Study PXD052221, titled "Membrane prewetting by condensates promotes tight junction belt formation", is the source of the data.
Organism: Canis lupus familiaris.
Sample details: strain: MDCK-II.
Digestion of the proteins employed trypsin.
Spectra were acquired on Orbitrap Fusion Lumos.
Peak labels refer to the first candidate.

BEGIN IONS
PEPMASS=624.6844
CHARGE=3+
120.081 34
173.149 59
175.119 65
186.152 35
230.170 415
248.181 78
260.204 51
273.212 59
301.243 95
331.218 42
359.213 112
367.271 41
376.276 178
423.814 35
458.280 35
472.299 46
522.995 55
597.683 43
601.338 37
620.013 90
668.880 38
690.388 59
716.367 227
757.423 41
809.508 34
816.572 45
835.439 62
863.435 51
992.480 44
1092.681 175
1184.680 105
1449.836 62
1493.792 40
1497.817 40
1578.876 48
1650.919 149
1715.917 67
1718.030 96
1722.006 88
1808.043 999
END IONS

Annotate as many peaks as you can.
mz,ion
120.081,immonium F
230.170,cleaved tag
331.218,a1
359.213,b1
367.271,y2++
376.276,y1
472.299,b2
601.338,b3
716.367,b4
757.423,y8++
816.572,y3-CH4SO
835.439,a5
863.435,b5
992.480,b6
1092.681,y5-CH4SO
1449.836,y8-CH4SO

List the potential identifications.
[+229.1629]-ELEDFEM[+15.9949]K[+229.1629]K[+229.1629]
Match probability: 99%
Also possible: none found